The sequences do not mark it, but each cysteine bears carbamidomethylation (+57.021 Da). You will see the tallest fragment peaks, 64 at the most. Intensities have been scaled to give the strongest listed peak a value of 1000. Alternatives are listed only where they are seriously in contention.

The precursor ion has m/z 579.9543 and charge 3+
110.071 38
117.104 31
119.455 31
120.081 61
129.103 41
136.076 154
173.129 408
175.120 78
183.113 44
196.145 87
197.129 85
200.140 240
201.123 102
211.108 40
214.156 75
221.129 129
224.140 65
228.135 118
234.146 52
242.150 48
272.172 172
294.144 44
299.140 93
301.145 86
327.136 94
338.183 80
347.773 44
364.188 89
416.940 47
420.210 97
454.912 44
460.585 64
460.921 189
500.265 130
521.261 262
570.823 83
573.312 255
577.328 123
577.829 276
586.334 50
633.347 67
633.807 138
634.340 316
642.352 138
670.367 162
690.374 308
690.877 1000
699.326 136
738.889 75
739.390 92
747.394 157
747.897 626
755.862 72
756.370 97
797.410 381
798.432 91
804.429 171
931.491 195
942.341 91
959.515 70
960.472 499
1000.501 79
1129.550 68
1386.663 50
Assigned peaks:
110.071 Imm-H
175.120 y1
200.140 a2
211.108 b2-NH3
228.135 b2
420.210 y7-NH3 2+
500.265 y4
633.807 y11 2+
670.367 y6
699.326 y12 2+
755.862 y13 2+
756.370 y13 2+ iso1
1000.501 y9
1129.550 y10
Peptide candidates:
1. NIIMHEGSWGISHTR	0.90
Calculated mass: 1736.8417 Da | Mass error: -0.3 ppm | Intensity explained: 16% | Cleavages seen: 8 of 14 | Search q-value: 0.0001 | Protein match: GPI ethanolamine phosphate transferase 1 (PIGN, O95427) | Species: Homo sapiens
Another precursor seems to contribute: SIYYITGESK [z=2] - b2 201.123, y2 234.146, b3 364.188, y5 521.261, y6 634.340, y7 797.410, y8 960.472

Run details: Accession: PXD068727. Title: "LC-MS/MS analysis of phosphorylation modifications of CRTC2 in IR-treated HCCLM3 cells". The biological material was derived from Homo sapiens. Recorded for this sample: strain: HCCLM3; material: cells; treatment: ionizing irradiation; extract: CRTC2 pull-down, tryptic digest. Cleaved with trypsin. Spectra were recorded on Orbitrap Eclipse using HCD fragmentation.